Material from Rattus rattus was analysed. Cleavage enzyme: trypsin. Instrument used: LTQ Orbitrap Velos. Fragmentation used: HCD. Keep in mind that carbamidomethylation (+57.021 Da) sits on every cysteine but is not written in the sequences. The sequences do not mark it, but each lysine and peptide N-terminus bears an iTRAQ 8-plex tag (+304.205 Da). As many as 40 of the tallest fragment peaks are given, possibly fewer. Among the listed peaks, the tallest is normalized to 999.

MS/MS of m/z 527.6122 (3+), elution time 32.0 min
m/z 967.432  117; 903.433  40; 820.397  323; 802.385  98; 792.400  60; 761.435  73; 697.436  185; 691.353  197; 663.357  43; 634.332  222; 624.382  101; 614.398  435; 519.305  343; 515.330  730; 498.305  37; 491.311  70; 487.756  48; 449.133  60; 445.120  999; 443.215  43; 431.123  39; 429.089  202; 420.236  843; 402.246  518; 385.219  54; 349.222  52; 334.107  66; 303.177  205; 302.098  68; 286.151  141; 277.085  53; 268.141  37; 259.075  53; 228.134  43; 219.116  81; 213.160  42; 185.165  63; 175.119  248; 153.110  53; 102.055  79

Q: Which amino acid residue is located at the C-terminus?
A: Arginine, written R.

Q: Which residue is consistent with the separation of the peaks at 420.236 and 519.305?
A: The residue matching the gap of 99.069 is valine (V), residue mass 99.068.

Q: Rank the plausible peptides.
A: DVN[Deamidated]GEM[Oxidation]VLVQR, 0.99

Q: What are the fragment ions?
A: 102.055 = imm(E) | 175.119 = y1 | 185.165 = int. VL-CO | 213.160 = int. VL | 228.134 = int. VQ | 259.075 = int. EM[Oxidation]-H2O | 277.085 = int. EM[Oxidation] | 286.151 = y2-NH3 | 302.098 = int. N[Deamidated]GE | 303.177 = y2 | 334.107 = int. GEM[Oxidation] | 385.219 = y3-NH3 | 402.246 = y3 | 420.236 = b1 | 449.133 = int. N[Deamidated]GEM[Oxidation] | 491.311 = a2 | 498.305 = y4-NH3 | 515.330 = y4 | 519.305 = b2 | 614.398 = y5 | 634.332 = b3 | 663.357 = a4 | 691.353 = b4 | 697.436 = y6-CH4SO | 761.435 = y6 | 792.400 = a5 | 802.385 = b5-H2O | 820.397 = b5 | 903.433 = b6-CH4SO | 967.432 = b6

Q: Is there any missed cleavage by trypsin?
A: Zero missed sites.